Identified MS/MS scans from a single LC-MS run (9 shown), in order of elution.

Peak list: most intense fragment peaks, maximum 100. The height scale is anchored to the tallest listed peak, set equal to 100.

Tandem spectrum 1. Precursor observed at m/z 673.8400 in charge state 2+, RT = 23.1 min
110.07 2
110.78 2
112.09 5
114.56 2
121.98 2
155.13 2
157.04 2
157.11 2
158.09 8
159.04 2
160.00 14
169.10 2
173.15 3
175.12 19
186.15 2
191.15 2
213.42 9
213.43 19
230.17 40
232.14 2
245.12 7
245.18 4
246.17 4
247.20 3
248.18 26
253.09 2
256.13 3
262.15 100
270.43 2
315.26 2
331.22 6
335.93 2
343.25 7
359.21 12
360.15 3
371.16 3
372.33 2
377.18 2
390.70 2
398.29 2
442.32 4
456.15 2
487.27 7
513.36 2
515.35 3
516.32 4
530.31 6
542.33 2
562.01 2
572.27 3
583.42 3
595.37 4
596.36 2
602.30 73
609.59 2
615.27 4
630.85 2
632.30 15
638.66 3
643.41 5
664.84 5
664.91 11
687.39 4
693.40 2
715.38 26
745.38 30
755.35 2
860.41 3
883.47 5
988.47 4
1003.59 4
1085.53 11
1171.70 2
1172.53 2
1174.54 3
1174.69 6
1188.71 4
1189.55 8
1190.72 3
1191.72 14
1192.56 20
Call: [+229.1629]-EQDIPASDSR [0.99]
Share of listed intensity explained: 61% | Bond coverage: 8 of 9 | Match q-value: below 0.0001
Fragment matches: immonium R-NH3 at 112.09; y1-H2O at 157.11; y1-NH3 at 158.09; internal-PA at 169.10; y1 at 175.12; tag ion at 230.17; y2-NH3 at 245.12; internal-PAS at 256.13; y2 at 262.15; a1 at 331.22; b1 at 359.21; y3-NH3 at 360.15; internal-PASD at 371.16; y3 at 377.18; b2 at 487.27; b3 at 602.30; y6-NH3 at 615.27; y6 at 632.30; parent-H2O 2+ at 664.84; a4 at 687.39; b4 at 715.38; y7 at 745.38; y8 at 860.41; b6 at 883.47; y9 at 988.47; b8 at 1085.53

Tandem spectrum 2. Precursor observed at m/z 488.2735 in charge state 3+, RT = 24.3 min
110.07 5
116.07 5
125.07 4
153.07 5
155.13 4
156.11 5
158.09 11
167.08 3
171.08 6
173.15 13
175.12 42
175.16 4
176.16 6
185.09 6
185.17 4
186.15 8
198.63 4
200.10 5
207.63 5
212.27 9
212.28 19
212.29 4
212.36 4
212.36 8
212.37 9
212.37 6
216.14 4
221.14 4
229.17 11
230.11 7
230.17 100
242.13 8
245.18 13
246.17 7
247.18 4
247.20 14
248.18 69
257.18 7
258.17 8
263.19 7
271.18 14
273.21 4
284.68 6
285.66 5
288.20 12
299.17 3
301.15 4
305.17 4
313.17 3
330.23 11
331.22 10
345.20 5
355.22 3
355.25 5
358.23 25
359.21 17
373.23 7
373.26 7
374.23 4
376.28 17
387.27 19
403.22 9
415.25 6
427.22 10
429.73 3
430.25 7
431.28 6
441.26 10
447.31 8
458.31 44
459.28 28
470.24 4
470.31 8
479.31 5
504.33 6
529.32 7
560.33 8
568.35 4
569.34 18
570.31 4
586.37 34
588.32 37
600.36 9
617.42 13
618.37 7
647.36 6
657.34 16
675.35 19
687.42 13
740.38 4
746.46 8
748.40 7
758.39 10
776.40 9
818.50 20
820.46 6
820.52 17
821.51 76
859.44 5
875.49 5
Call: [+229.1629]-QTESTTQAVIR [0.99]
Share of listed intensity explained: 45% | Bond coverage: 10 of 10 | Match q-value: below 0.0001
Fragment matches: y1-NH3 at 158.09; y1 at 175.12; tag ion at 230.17; y2-NH3 at 271.18; y2 at 288.20; internal-QAV at 299.17; internal-TQA at 301.15; a1 at 330.23; b1 at 358.23; y3 at 387.27; a2 at 431.28; b2-H2O at 441.26; y4 at 458.31; b2 at 459.28; a3 at 560.33; y5-NH3 at 569.34; b3-H2O at 570.31; y5 at 586.37; b3 at 588.32; a4 at 647.36; b4-H2O at 657.34; b4 at 675.35; y6 at 687.42; a5 at 748.40; b5-H2O at 758.39; b5 at 776.40; b6-H2O at 859.44; y8 at 875.49

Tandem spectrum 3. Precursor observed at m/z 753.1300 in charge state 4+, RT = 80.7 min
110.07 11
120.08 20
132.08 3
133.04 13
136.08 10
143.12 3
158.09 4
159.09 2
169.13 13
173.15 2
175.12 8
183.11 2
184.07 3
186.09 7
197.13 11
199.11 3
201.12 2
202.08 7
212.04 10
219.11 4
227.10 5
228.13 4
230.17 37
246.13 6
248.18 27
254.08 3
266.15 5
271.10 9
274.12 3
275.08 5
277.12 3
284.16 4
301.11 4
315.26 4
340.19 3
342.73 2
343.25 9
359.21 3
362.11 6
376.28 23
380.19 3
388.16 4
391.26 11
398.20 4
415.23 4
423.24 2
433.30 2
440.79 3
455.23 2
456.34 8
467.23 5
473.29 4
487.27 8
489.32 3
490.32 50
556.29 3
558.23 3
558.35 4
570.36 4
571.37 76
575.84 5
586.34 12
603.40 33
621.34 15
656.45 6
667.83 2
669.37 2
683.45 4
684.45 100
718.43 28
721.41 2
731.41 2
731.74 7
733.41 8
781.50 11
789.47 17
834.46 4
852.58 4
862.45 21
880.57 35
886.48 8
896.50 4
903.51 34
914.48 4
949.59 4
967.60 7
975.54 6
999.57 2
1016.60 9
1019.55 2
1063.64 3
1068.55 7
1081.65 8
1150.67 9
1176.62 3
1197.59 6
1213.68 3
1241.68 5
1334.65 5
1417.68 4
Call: [+229.1629]-EQVFELPTGGAAVM[+15.9949]HEGDNLLYFAR [0.90]
Share of listed intensity explained: 20% | Bond coverage: 13 of 24 | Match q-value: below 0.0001
Fragment matches: immonium H at 110.07; immonium F at 120.08; immonium Y at 136.08; y1-NH3 at 158.09; y1 at 175.12; tag ion at 230.17; b1 at 359.21; b2 at 487.27; y4 at 556.29; a3 at 558.35; b3 at 586.34; y11 2+ at 667.83; y5 at 669.37; b4 at 733.41; a5 at 834.46; b5 at 862.45; y7 at 896.50; b6 at 975.54; y9 at 1068.55; y10 at 1197.59; y11 at 1334.65; y12-CH4SO at 1417.68
Likely interfering peptide: [+229.1629]-LIDIPVSNC[+57.0215]INADINK[+229.1629] (3+), giving y1 at 376.28; b2 at 456.34; y2 at 490.32; b3 at 571.37; y3 at 603.40; b4 at 684.45; y4 at 718.43; b5 at 781.50; y5 at 789.47; b6 at 880.57; y6 at 903.51; b7 at 967.60; y7 at 1016.60; b8 at 1081.65; y8 at 1176.62; b9 at 1241.68

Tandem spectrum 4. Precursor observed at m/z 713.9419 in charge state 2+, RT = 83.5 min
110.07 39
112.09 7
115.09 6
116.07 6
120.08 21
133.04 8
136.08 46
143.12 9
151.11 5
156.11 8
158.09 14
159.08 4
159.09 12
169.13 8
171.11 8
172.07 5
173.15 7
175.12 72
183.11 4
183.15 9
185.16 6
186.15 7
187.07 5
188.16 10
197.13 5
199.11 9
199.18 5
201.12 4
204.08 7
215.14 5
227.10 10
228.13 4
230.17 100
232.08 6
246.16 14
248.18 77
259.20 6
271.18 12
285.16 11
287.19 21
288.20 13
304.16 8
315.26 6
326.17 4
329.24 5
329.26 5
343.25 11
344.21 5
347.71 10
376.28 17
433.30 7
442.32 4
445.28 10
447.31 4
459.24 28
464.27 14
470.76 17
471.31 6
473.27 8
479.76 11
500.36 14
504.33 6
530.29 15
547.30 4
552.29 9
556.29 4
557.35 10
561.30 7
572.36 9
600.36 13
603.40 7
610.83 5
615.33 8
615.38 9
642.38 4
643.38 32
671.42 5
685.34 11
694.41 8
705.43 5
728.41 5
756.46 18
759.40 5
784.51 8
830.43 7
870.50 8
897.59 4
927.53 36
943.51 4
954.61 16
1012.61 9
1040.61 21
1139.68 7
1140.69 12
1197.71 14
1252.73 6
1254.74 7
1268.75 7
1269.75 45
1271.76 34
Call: [+229.1629]-GWGLINGLVLR [0.99]
Share of listed intensity explained: 40% | Bond coverage: 10 of 10 | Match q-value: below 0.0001
Fragment matches: immonium R-NH3 at 112.09; y1-NH3 at 158.09; immonium W at 159.09; y1 at 175.12; tag ion at 230.17; a1 at 259.20; y2-NH3 at 271.18; internal-ING at 285.16; b1 at 287.19; y2 at 288.20; a2 at 445.28; b2 at 473.27; y4 at 500.36; b3 at 530.29; a4 at 615.38; b4 at 643.38; y6 at 671.42; parent-NH3 2+ at 705.43; b5 at 756.46; y7 at 784.51; b6 at 870.50; y8 at 897.59; b7 at 927.53; y9 at 954.61; a8 at 1012.61; b8 at 1040.61; b9 at 1139.68; y10 at 1140.69

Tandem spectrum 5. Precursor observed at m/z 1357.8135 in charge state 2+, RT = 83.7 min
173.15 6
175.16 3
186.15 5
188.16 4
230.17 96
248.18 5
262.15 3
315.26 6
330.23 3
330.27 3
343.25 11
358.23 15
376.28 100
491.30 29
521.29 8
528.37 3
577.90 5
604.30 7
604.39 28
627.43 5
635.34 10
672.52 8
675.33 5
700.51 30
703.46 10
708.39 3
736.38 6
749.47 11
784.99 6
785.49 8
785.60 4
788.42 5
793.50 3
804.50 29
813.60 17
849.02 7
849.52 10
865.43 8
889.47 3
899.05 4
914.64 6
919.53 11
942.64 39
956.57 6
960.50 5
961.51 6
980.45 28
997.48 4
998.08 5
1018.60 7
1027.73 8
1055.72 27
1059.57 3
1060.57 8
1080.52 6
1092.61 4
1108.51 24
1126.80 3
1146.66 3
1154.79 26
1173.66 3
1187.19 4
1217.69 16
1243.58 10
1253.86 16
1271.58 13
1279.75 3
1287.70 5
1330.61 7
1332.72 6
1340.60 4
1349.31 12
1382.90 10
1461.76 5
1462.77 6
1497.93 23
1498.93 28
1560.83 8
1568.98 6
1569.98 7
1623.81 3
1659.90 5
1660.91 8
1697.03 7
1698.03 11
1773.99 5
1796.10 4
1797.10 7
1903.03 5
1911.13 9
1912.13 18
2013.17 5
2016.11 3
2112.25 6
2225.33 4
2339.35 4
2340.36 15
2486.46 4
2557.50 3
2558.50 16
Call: [+229.1629]-LK[+229.1629]LEIVVEDAQVDTVIDK[+229.1629] [0.99]
Share of listed intensity explained: 69% | Bond coverage: 17 of 17 | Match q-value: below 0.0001
Fragment matches: tag ion at 230.17; a1 at 315.26; b1 at 343.25; y1 at 376.28; y2 at 491.30; y3 at 604.39; a2 at 672.52; b2 at 700.51; y4 at 703.46; b9 2+ at 749.47; b10 2+ at 784.99; b10 2+ isotope at 785.49; a3 at 785.60; y5 at 804.50; b3 at 813.60; b11 2+ at 849.02; b11 2+ isotope at 849.52; a4 at 914.64; y6 at 919.53; b4 at 942.64; b14-NH3 2+ at 998.08; y7 at 1018.60; a5 at 1027.73; b5 at 1055.72; a6 at 1126.80; y8 at 1146.66; b6 at 1154.79; y9 at 1217.69; b7 at 1253.86; y10 at 1332.72; parent-NH3 2+ at 1349.31; b8 at 1382.90; y11 at 1461.76; y11 isotope at 1462.77; b9 at 1497.93; b9 isotope at 1498.93; y12 at 1560.83; b10 at 1568.98; b10 isotope at 1569.98; y13 at 1659.90; y13 isotope at 1660.91; b11 at 1697.03; b11 isotope at 1698.03; b12 at 1796.10; b12 isotope at 1797.10; b13 at 1911.13; b13 isotope at 1912.13; b17 at 2339.35

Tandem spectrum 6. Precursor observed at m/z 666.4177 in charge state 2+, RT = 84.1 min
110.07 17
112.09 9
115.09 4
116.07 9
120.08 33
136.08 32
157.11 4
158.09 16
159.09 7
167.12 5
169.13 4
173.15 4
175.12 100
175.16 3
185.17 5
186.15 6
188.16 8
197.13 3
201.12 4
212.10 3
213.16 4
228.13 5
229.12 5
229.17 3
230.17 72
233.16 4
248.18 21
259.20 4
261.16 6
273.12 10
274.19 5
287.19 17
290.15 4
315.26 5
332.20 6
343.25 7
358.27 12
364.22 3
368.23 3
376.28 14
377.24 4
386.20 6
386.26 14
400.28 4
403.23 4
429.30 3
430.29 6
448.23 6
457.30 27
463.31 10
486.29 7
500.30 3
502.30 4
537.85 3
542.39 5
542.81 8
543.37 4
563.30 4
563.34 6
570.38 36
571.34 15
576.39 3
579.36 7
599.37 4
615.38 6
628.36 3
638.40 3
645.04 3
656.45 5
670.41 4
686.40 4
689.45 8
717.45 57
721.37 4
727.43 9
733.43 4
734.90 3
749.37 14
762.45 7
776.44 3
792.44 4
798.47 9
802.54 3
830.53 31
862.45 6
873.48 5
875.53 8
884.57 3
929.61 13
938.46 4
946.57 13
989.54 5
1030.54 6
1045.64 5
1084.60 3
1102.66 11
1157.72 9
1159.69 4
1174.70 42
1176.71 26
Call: [+229.1629]-GVALFIVLDR [0.99]
Share of listed intensity explained: 56% | Bond coverage: 9 of 9 | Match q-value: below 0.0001
Fragment matches: immonium R-NH3 at 112.09; immonium F at 120.08; y1-H2O at 157.11; y1-NH3 at 158.09; y1 at 175.12; internal-IV-CO at 185.17; internal-LD-CO at 201.12; internal-IV at 213.16; internal-LD at 229.12; tag ion at 230.17; internal-LF-CO at 233.16; a1 at 259.20; internal-LF at 261.16; y2-NH3 at 273.12; b1 at 287.19; y2 at 290.15; internal-ALF at 332.20; a2 at 358.27; y3-NH3 at 386.20; b2 at 386.26; y3 at 403.23; a3 at 429.30; b3 at 457.30; y4 at 502.30; a4 at 542.39; b4 at 570.38; y5 at 615.38; a5 at 689.45; b5 at 717.45; y6 at 762.45; a6 at 802.54; b6 at 830.53; y7 at 875.53; b7 at 929.61; y8 at 946.57; y9 at 1045.64; b9 at 1157.72

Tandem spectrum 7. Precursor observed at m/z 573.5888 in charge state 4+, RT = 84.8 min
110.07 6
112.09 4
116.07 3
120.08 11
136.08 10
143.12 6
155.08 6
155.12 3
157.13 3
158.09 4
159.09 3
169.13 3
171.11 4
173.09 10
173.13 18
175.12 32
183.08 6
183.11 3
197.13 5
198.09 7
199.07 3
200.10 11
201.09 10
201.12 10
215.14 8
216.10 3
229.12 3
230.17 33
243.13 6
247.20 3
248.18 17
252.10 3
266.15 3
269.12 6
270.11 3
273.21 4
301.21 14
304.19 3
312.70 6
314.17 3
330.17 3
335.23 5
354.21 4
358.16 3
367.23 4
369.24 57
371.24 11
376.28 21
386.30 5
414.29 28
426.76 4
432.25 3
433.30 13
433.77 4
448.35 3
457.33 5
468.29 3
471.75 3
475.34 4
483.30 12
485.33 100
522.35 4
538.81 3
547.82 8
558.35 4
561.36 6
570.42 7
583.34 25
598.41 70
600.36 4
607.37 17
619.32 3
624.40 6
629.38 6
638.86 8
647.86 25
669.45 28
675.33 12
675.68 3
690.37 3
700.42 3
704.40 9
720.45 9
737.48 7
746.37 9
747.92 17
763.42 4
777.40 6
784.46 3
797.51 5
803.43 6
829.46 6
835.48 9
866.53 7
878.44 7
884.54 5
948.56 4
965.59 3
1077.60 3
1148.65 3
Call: [+229.1629]-AIAIAQSLEAELDLPRPVR [0.99]
Share of listed intensity explained: 75% | Bond coverage: 16 of 18 | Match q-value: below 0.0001
Fragment matches: immonium R-NH3 at 112.09; y1-NH3 at 158.09; internal-PV-CO at 169.13; internal-EA-CO at 173.09; internal-SL-CO at 173.13; y1 at 175.12; internal-EA-H2O at 183.08; internal-SL-H2O at 183.11; internal-PV at 197.13; internal-QS-H2O at 198.09; internal-AQ at 200.10; internal-EA at 201.09; internal-SL at 201.12; internal-LE-CO at 215.14; internal-QS at 216.10; internal-LD at 229.12; tag ion at 230.17; internal-LE at 243.13; a1 at 273.21; b1 at 301.21; y5-NH3 2+ at 304.19; y5 2+ at 312.70; internal-LEA at 314.17; internal-SLE at 330.17; y3-NH3 at 354.21; internal-ELD at 358.16; y6 2+ at 369.24; y3 at 371.24; a2 at 386.30; b2 at 414.29; y7 2+ at 426.76; a3 at 457.33; y8 2+ at 483.30; b3 at 485.33; y9-H2O 2+ at 538.81; y9 2+ at 547.82; a4 at 570.42; y10 2+ at 583.34; b4 at 598.41; y5-NH3 at 607.37; y5 at 624.40; y11-H2O 2+ at 638.86; y11 2+ at 647.86; b5 at 669.45; y12 2+ at 704.40; y6-NH3 at 720.45; y6 at 737.48; y13 2+ at 747.92; b6 at 797.51; y14-NH3 2+ at 803.43; y7-NH3 at 835.48; b7-H2O at 866.53; b7 at 884.54; y8-NH3 at 948.56; y8 at 965.59; y9-NH3 at 1077.60; y10-NH3 at 1148.65

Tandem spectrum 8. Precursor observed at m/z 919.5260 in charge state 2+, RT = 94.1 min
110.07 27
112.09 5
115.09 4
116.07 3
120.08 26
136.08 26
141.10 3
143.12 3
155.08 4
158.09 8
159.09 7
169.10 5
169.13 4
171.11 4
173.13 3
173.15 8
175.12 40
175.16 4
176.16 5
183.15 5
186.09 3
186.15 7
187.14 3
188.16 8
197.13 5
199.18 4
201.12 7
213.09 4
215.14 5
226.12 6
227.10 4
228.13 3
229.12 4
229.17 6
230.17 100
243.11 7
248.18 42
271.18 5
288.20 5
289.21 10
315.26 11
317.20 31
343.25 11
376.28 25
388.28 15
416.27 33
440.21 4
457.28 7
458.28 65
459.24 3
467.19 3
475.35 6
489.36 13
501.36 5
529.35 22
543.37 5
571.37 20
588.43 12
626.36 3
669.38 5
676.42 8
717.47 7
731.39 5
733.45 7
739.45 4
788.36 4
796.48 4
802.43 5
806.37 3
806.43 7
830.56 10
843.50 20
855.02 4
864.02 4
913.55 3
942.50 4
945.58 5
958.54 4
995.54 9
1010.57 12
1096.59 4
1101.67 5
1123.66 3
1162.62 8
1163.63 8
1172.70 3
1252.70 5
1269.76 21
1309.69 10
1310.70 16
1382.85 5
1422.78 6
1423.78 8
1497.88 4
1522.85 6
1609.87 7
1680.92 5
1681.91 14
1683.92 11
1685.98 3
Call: [+229.1629]-SVIFGFDTVNQLLR [0.99]
Share of listed intensity explained: 41% | Bond coverage: 11 of 13 | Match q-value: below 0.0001
Fragment matches: immonium R-NH3 at 112.09; immonium F at 120.08; y1-NH3 at 158.09; y1 at 175.12; tag ion at 230.17; y2-NH3 at 271.18; y2 at 288.20; a1 at 289.21; b1 at 317.20; a2 at 388.28; b2 at 416.27; internal-FGFD at 467.19; a3 at 501.36; b3 at 529.35; y5-NH3 at 626.36; b4 at 676.42; b5 at 733.45; y7 at 843.50; y8 at 958.54; b7 at 995.54; b8 at 1096.59; y10 at 1162.62; y10 isotope at 1163.63; b10 at 1309.69; b10 isotope at 1310.70; y12 at 1422.78; y12 isotope at 1423.78

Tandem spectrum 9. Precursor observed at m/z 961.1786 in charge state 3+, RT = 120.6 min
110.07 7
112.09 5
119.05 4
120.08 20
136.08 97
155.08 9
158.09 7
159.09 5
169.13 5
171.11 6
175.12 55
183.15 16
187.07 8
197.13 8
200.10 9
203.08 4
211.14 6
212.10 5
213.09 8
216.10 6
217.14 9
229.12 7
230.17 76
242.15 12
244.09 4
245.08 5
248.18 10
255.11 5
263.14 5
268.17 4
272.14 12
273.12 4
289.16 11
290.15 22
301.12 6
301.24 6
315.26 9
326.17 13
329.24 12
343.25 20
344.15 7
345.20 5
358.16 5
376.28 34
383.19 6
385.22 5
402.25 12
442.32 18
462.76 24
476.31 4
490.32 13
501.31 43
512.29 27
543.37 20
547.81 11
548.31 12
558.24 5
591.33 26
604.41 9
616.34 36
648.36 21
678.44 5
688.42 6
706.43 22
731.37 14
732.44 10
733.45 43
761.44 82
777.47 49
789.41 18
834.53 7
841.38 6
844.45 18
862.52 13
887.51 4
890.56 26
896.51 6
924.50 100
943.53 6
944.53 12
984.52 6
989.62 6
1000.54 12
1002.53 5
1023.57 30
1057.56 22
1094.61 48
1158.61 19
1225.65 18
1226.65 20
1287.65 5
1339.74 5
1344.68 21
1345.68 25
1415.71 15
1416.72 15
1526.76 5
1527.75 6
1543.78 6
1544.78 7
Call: [+229.1629]-VFDGLYVAMIQAGETGGVLDDVLNR [0.90]
Share of listed intensity explained: 64% | Bond coverage: 24 of 24 | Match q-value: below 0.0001
Fragment matches: immonium R-NH3 at 112.09; immonium F at 120.08; immonium Y at 136.08; y1-NH3 at 158.09; internal-GL at 171.11; y1 at 175.12; internal-GE at 187.07; internal-QA at 200.10; internal-AM at 203.08; internal-TGG at 216.10; internal-LD at 229.12; tag ion at 230.17; internal-IQ at 242.15; internal-YV at 263.14; y2-NH3 at 272.14; y2 at 289.16; a1 at 301.24; b1 at 329.24; internal-LDD at 344.15; y3-NH3 at 385.22; y3 at 402.25; b2 at 476.31; y4 at 501.31; b3 at 591.33; y5 at 616.34; b4 at 648.36; y6 at 731.37; a5 at 733.45; b5 at 761.44; y7 at 844.45; a6 at 896.51; b6 at 924.50; y8 at 943.53; y9 at 1000.54; b7 at 1023.57; y10 at 1057.56; b8 at 1094.61; y11 at 1158.61; b9 at 1225.65; b9 isotope at 1226.65; y12 at 1287.65; y13 at 1344.68; y13 isotope at 1345.68; y14 at 1415.71; y14 isotope at 1416.72; y15-NH3 at 1526.76; y15 at 1543.78; y15 isotope at 1544.78

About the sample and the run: This one is from Synechococcus elongatus PCC 7942 = FACHB-805. Sample details: strain: PCC 7942; method: TMT labelling, nanoLC-MS/MS Q Exactive HF-X, HCD DDA; mixed conditions: uninduced, 2 h induced, 4 h induced degron system (3 replicates each). Protein cleavage by trypsin.